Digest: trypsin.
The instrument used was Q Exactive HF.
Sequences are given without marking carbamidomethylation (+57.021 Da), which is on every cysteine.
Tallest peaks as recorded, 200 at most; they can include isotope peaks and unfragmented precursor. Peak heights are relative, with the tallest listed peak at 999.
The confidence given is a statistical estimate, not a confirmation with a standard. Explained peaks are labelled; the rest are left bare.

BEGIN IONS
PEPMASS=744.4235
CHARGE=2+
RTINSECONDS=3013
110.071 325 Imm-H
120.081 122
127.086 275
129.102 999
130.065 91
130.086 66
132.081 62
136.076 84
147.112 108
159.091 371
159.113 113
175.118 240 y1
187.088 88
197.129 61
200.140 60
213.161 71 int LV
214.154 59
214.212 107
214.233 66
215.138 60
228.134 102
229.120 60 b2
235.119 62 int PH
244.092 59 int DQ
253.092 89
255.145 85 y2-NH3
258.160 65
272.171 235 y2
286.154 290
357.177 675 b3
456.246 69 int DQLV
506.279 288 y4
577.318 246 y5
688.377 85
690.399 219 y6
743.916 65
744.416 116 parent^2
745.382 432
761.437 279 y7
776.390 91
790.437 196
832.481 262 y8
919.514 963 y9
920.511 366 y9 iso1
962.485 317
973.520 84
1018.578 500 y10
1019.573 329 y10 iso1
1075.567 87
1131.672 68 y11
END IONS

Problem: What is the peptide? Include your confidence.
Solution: LDQLVSAALAPHPR
Conf.: 0.99
Alternative assignments: none in contention

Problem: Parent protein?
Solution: Uncharacterized protein (HYPDE_37688, N0B6I8, Hyphomicrobium denitrificans), residues 769 to 782.

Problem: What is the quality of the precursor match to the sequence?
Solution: Compared with the calculated m/z (744.4201), the error amounts to +4.6 ppm.